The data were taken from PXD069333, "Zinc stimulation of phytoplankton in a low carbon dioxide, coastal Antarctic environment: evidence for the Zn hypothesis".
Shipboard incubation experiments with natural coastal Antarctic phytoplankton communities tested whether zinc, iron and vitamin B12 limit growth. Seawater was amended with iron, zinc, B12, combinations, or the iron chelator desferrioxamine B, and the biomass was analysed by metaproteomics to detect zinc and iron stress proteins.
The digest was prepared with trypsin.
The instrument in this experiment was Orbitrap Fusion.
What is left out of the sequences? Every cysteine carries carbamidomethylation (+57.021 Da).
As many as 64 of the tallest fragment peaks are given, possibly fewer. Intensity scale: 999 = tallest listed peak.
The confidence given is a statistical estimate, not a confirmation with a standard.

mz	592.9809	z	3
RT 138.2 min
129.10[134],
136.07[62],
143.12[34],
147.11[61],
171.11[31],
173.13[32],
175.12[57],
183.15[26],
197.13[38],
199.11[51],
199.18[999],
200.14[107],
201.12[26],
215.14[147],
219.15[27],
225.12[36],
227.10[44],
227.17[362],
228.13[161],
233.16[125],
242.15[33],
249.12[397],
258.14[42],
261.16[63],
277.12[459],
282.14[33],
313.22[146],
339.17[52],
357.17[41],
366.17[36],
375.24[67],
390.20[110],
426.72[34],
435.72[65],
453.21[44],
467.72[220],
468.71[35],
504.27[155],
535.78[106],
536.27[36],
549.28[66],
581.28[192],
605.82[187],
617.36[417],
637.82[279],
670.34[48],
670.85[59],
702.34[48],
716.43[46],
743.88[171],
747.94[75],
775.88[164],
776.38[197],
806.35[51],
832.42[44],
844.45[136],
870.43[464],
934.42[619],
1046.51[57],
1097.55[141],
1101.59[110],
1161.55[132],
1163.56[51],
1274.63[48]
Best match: LLFELGGIPEREM(ox)EK
Assignment confidence: 65%
Next best: LLFELGGIP(ox)EREMEK [5%]
Measured neutral mass: 1775.921 Da
Ions assigned (top candidate):
129.10[134] = y1-18,
136.07[62] = none,
143.12[34] = none,
147.11[61] = y1,
171.11[31] = none,
173.13[32] = none,
175.12[57] = none,
183.15[26] = none,
197.13[38] = none,
199.11[51] = none,
199.18[999] = a2,
200.14[107] = none,
201.12[26] = none,
215.14[147] = none,
219.15[27] = none,
225.12[36] = none,
227.10[44] = none,
227.17[362] = b2,
228.13[161] = int(LGG),
233.16[125] = none,
242.15[33] = none,
249.12[397] = none,
258.14[42] = y2-18,
261.16[63] = none,
277.12[459] = none,
282.14[33] = none,
313.22[146] = none,
339.17[52] = none,
357.17[41] = int(ELGG),
366.17[36] = none,
375.24[67] = none,
390.20[110] = int(LFE),
426.72[34] = none,
435.72[65] = y7-64^2+,
453.21[44] = none,
467.72[220] = y7^2+,
468.71[35] = none,
504.27[155] = none,
535.78[106] = none,
536.27[36] = none,
549.28[66] = y10-64^2+,
581.28[192] = y10^2+,
605.82[187] = y11-64^2+,
617.36[417] = none,
637.82[279] = y11^2+,
670.34[48] = y12-64^2+,
670.85[59] = y12-64^2+ 13C,
702.34[48] = y12^2+,
716.43[46] = none,
743.88[171] = y13-64^2+,
747.94[75] = none,
775.88[164] = y13^2+,
776.38[197] = y13^2+ 13C,
806.35[51] = none,
832.42[44] = y14^2+,
844.45[136] = none,
870.43[464] = y7-64,
934.42[619] = y7,
1046.51[57] = none,
1097.55[141] = y10-64,
1101.59[110] = none,
1161.55[132] = y10,
1163.56[51] = none,
1274.63[48] = y11